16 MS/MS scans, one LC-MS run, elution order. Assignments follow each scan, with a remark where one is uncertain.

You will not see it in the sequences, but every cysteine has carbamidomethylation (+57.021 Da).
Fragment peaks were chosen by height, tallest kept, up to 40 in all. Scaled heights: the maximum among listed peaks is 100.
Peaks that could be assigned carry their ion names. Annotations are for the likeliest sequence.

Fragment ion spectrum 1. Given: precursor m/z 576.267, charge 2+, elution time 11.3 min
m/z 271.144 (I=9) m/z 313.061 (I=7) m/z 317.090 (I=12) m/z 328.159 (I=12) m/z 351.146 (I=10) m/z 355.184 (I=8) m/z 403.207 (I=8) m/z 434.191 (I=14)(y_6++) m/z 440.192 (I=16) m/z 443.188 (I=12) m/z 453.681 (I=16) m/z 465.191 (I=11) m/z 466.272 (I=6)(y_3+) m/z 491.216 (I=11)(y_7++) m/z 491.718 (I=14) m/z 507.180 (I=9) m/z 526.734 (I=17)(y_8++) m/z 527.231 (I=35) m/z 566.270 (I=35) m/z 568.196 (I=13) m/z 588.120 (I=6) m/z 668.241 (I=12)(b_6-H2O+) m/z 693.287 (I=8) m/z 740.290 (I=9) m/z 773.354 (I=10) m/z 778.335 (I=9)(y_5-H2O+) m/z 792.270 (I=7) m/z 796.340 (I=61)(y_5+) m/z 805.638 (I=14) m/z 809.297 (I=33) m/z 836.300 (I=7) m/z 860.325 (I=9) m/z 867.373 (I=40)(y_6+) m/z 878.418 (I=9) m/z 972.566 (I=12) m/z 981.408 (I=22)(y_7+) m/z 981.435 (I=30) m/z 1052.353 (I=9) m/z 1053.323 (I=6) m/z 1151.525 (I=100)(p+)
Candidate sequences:
1) VANASY[+79.9663]YRK, strong
2) VANASYY[+79.9663]RK, very weak
The site of the modification is ambiguous.
Mods: phosphorylation on Y6
Formula: C48H75N14O17P
Protein: U2 snRNP-associated SURP motif-containing protein (U2SURP, O15042)
Residues: 609-617

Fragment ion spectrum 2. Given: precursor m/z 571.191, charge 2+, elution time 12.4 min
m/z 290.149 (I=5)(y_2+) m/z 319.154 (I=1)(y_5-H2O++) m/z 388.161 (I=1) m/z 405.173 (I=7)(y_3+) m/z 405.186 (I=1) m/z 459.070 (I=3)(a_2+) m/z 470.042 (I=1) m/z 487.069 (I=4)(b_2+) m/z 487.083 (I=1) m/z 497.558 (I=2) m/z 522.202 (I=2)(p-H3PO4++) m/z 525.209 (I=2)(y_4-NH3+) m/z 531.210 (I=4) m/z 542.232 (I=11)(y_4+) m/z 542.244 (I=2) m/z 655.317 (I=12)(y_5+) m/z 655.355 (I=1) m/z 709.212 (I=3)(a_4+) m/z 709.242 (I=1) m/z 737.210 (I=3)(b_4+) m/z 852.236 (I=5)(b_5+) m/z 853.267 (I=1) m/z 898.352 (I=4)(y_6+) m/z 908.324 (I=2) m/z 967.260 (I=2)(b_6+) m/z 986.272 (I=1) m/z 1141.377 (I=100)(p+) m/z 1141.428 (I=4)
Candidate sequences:
1) Y[+79.9663]Y[+79.9663]LHDDR, very strong
Mods: phosphorylation on Y1 and phosphorylation on Y2
Formula: C44H62N12O20P2
Protein: Thyroid hormone receptor-associated protein 3 (THRAP3, Q9Y2W1)
Residues: 880-886

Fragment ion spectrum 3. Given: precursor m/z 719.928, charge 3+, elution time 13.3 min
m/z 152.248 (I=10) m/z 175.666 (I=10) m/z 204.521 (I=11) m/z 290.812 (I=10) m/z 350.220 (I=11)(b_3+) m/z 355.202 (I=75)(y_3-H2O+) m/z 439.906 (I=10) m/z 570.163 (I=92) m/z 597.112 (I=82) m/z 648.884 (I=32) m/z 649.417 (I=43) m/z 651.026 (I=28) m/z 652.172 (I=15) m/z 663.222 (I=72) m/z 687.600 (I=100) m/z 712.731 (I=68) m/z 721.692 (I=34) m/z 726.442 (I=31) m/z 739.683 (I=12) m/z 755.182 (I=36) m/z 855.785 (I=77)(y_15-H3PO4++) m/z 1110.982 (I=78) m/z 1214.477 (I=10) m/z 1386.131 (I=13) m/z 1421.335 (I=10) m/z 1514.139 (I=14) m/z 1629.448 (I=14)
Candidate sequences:
1) HIVSNDSSDS[+79.9663]DDES[+79.9663]HEPK, very weak
2) HIVSNDSS[+79.9663]DSDDES[+79.9663]HEPK, very weak
3) HIVSNDSS[+79.9663]DS[+79.9663]DDESHEPK, very weak
4) HIVSNDS[+79.9663]SDSDDES[+79.9663]HEPK, very weak
The site of the modification is ambiguous.

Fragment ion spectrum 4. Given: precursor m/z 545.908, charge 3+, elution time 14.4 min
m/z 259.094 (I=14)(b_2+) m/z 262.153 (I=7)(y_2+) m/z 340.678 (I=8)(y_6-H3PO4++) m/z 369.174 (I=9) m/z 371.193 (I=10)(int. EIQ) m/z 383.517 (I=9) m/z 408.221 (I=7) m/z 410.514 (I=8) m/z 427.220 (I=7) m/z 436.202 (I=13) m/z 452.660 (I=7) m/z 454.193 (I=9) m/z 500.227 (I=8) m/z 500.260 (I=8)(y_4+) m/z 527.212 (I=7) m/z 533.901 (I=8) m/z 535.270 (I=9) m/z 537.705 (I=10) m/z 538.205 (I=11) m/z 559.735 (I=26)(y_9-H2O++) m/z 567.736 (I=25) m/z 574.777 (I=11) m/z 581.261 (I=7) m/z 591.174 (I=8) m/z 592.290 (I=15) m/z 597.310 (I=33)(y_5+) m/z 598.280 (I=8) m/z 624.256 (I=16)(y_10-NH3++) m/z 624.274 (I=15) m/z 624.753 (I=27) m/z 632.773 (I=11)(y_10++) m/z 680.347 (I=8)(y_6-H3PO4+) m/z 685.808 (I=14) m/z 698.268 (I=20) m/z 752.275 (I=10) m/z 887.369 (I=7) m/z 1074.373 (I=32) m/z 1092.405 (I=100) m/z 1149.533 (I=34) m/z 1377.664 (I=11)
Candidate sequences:
1) EEIQETQT[+79.9663]PTHSR, very strong
Mods: phosphorylation on T8
Formula: C63H103N20O29P
Protein: MKI67 FHA domain-interacting nucleolar phosphoprotein (NIFK, Q9BYG3)
Residues: 272-284

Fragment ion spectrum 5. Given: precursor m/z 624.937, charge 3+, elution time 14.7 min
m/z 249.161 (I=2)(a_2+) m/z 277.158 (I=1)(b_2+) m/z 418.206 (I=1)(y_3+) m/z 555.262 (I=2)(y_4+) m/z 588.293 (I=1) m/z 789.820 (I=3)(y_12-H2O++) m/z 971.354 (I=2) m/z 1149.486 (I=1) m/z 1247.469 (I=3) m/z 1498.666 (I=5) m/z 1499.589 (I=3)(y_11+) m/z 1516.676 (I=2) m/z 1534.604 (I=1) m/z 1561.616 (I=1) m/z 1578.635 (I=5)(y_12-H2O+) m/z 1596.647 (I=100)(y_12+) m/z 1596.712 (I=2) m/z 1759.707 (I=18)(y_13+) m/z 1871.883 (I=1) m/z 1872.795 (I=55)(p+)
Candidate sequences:
1) IYPSREEY[+79.9663]EAHQDR, moderate
2) IYPS[+79.9663]REEYEAHQDR, very weak
The site of the modification is ambiguous.
Protein: E3 ubiquitin-protein ligase RING1 (RING1, Q06587)
Residues: 110-123

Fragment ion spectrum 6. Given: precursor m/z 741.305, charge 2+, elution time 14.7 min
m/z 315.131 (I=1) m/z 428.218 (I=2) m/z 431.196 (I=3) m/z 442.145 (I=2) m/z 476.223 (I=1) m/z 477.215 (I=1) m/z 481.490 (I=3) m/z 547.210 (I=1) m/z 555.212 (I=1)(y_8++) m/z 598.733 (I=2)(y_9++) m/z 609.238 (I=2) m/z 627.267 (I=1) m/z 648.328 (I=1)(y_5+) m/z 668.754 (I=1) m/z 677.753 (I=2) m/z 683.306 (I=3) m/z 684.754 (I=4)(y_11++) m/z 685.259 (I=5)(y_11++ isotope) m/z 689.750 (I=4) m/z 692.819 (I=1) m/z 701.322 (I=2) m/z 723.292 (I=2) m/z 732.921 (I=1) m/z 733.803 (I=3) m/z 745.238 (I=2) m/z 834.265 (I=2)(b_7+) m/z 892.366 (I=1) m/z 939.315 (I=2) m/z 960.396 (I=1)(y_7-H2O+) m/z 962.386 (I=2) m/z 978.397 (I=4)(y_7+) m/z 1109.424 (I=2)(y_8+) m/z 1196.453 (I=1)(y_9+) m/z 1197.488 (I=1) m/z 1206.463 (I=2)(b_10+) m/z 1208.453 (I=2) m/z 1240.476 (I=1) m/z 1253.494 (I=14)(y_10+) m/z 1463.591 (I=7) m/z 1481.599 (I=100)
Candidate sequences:
1) LDGSMSY[+79.9663]SEREK, very strong
Mods: phosphorylation on Y7
Formula: C57H93N16O26PS
Protein: Lymphoid-specific helicase (HELLS, Q9NRZ9)
Residues: 645-656

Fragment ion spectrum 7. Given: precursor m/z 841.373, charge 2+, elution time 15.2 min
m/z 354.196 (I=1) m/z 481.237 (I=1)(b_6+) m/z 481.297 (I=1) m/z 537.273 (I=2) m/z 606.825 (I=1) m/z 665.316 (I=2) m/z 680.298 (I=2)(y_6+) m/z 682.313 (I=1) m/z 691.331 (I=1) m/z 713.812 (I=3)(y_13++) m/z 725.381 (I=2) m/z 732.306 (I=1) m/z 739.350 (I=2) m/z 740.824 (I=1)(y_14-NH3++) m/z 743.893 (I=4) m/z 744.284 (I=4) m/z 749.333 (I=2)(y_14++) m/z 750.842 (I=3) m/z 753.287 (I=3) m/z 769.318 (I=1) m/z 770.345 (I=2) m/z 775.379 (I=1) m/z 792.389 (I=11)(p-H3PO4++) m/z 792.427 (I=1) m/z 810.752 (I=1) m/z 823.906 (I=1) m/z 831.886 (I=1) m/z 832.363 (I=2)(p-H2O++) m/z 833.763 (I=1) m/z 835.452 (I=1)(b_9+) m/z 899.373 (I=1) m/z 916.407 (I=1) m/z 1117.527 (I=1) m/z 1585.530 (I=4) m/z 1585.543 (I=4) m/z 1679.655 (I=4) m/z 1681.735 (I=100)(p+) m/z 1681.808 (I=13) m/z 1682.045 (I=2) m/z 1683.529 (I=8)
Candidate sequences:
1) SPAPGAPTRS[+79.9663]PST[+79.9663]PAK, weak
2) SPAPGAPTRS[+79.9663]PS[+79.9663]TPAK, very weak
The site of the modification is ambiguous.
Protein: Myb-binding protein 1A (MYBBP1A, Q9BQG0)
Residues: 1232-1247

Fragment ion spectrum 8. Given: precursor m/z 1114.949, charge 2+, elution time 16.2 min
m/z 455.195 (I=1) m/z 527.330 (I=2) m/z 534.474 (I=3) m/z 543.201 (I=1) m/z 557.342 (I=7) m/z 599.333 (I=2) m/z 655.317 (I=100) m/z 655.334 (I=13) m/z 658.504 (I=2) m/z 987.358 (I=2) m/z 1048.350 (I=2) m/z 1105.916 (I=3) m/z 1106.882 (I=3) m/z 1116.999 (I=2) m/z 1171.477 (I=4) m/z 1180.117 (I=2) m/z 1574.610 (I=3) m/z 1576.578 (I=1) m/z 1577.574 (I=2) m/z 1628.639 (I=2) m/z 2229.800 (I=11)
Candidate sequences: none found

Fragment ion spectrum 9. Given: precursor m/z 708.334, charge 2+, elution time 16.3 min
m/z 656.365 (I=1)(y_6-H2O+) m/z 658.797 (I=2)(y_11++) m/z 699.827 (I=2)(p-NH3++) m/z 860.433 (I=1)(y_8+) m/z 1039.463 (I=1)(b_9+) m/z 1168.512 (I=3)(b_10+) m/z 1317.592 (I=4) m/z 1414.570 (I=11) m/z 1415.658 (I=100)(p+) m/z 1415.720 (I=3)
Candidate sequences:
1) VGY[+79.9663]REGPTVETK, strong
Mods: phosphorylation on Y3
Formula: C58H95N16O23P
Protein: Uncharacterized protein KIAA1143 (KIAA1143, Q96AT1)
Residues: 25-36

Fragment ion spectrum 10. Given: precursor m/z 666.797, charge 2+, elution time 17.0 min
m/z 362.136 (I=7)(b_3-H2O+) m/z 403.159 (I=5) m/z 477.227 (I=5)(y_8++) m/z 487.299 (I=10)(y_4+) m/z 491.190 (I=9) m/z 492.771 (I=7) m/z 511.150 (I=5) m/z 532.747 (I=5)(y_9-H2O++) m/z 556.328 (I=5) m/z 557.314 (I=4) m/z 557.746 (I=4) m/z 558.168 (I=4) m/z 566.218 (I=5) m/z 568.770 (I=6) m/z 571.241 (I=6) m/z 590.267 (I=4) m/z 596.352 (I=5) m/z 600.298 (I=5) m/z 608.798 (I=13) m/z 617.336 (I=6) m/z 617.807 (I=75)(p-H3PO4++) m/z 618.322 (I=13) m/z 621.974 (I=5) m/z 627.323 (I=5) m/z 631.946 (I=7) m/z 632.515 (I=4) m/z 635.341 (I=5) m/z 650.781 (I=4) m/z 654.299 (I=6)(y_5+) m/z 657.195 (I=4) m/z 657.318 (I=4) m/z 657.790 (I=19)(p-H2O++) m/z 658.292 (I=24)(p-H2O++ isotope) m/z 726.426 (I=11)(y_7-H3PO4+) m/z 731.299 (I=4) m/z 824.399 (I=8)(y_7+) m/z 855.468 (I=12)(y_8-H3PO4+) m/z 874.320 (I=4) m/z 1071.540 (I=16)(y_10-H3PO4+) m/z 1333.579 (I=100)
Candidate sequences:
1) YSEEGLS[+79.9663]PSKR, strong
Mods: phosphorylation on S7
Formula: C53H86N15O23P
Protein: Bromodomain adjacent to zinc finger domain protein 2A (BAZ2A, Q9UIF9)
Residues: 1777-1787

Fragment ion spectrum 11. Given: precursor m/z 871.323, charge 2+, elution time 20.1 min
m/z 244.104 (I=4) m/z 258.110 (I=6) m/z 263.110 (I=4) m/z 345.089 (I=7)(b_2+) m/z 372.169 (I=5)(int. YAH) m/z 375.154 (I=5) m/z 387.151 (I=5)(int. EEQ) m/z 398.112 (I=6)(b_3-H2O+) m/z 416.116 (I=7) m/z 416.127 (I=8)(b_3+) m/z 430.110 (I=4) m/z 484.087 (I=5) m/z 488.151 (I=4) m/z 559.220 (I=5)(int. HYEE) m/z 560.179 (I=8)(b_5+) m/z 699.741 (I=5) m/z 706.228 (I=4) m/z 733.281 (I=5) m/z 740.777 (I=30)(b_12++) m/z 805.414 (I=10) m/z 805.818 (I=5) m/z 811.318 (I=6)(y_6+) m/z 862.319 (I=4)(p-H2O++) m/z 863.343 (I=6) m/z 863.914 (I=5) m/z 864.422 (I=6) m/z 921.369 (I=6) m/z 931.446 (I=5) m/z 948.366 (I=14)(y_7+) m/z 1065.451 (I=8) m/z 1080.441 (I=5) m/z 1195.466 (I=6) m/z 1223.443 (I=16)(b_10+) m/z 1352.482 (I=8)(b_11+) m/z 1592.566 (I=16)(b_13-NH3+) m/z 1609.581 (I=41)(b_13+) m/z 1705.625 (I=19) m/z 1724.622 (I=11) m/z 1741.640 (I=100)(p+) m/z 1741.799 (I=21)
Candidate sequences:
1) TY[+79.9663]ASGYAHYEEQEN, very strong
Mods: phosphorylation on Y2
Formula: C72H97N18O31P
Protein: Zinc finger protein 330 (ZNF330, Q9Y3S2)
Residues: 307-320

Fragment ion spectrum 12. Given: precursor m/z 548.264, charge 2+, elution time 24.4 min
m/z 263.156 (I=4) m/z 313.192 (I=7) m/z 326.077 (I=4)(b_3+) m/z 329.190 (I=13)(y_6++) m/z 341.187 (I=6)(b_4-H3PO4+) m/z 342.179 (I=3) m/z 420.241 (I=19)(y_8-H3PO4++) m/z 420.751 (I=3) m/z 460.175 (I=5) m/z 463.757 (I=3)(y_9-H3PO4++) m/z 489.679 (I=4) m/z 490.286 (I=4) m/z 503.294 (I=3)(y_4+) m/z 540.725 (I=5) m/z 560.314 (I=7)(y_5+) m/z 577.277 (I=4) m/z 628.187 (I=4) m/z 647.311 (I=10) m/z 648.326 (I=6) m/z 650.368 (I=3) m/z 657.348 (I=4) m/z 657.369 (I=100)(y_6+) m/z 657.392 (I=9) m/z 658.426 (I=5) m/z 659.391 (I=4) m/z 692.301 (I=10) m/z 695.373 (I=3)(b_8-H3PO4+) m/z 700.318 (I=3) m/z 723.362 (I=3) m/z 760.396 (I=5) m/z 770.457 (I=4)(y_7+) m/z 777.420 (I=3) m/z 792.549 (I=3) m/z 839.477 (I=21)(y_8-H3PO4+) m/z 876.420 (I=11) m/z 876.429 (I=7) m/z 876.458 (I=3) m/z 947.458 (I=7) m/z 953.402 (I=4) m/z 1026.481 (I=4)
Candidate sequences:
1) ASS[+79.9663]LPGSLQR, very strong
Mods: phosphorylation on S3
Formula: C42H75N14O18P
Protein: CLIP-associating protein 2 (CLASP2, O75122)
Residues: 358-367

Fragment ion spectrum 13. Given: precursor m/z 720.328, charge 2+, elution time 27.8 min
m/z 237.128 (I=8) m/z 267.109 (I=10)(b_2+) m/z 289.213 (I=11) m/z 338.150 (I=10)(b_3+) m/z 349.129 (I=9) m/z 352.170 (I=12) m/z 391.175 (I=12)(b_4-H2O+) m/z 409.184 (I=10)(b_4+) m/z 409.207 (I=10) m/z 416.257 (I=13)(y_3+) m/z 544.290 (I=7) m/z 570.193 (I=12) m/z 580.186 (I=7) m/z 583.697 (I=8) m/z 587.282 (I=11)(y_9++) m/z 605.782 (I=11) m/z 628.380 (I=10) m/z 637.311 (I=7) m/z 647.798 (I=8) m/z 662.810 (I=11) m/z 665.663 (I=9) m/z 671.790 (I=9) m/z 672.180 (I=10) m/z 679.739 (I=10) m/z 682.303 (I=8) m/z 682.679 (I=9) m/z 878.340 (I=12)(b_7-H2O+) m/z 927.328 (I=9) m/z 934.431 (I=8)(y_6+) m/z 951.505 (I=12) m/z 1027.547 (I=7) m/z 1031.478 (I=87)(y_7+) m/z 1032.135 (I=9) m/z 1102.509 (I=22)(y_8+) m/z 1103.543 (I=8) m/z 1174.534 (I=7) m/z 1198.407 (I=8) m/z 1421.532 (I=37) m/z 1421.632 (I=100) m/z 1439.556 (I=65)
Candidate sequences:
1) EHAAPY[+79.9663]FQQLR, very strong
Mods: phosphorylation on Y6
Formula: C62H91N18O20P
Protein: E1A-binding protein p400 (EP400, Q96L91)
Residues: 1867-1877

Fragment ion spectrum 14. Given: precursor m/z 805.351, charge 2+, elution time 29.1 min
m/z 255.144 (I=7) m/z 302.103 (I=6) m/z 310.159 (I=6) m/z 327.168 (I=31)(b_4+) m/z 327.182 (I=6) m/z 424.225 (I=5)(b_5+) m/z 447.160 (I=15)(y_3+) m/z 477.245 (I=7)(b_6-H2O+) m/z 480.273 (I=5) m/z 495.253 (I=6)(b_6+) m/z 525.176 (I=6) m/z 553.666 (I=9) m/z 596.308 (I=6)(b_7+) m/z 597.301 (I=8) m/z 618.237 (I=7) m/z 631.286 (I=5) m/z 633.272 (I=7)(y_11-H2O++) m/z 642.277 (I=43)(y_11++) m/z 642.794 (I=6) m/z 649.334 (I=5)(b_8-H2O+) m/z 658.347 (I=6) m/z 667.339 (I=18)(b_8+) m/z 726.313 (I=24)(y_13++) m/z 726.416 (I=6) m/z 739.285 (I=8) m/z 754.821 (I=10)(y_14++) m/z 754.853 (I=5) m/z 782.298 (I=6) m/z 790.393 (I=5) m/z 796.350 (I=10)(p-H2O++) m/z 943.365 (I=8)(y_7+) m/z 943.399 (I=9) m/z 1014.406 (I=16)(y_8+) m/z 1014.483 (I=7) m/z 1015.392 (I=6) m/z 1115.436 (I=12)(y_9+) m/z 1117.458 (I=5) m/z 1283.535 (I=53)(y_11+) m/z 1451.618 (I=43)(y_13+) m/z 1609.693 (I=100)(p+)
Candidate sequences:
1) TGPAPATAGFYEY[+79.9663]GK, strong
Mods: phosphorylation on Y13
Formula: C71H101N16O25P
Protein: RNA-binding protein 20 (RBM20, Q5T481)
Residues: 219-233

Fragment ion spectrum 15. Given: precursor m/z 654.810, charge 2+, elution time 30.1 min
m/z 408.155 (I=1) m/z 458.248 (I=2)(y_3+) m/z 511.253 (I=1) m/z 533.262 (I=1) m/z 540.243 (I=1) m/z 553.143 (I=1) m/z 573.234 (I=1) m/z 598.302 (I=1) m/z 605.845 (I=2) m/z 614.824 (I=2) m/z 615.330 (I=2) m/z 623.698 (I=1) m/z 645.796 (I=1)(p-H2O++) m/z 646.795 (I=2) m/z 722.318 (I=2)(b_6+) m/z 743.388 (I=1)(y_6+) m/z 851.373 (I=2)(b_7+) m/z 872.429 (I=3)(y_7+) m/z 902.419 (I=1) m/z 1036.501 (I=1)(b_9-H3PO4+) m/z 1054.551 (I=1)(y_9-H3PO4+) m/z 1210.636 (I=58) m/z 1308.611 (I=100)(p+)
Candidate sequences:
1) RLS[+79.9663]EGVEPWR, strong
Mods: phosphorylation on S3
Formula: C54H86N17O19P
Protein: Histone acetyltransferase KAT6A (KAT6A, Q92794)
Residues: 939-948

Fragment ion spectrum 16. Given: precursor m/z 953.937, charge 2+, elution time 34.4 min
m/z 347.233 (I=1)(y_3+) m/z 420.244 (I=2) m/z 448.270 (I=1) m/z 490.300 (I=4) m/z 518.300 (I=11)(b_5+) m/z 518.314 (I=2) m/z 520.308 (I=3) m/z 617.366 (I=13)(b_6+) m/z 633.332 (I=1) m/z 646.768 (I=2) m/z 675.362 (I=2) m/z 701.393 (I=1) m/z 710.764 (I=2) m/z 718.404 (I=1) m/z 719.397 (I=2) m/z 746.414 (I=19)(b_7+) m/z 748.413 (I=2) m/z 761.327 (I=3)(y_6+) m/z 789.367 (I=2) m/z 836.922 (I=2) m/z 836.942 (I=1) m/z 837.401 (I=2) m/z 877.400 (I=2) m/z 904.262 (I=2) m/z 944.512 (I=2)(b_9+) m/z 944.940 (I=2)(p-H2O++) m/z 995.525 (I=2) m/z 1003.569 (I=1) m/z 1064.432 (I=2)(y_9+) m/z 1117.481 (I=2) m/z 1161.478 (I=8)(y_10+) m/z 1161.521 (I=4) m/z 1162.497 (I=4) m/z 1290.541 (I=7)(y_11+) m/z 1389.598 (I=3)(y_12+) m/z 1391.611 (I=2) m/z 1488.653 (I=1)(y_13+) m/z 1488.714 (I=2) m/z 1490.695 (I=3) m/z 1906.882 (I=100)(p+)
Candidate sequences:
1) YAALVVEPTSDGNY[+79.9663]VTK, strong
Mods: phosphorylation on Y14
Formula: C82H128N19O31P
Protein: DNA polymerase alpha catalytic subunit (POLA1, P09884)
Residues: 1055-1071

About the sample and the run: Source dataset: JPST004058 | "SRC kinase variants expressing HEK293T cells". In terms of species, the sample is from Homo sapiens. Sample details: strain: HEK293T; material: cell lysate; extract: TiO2 phosphopeptide enrichment. Proteins were subjected to digestion with trypsin.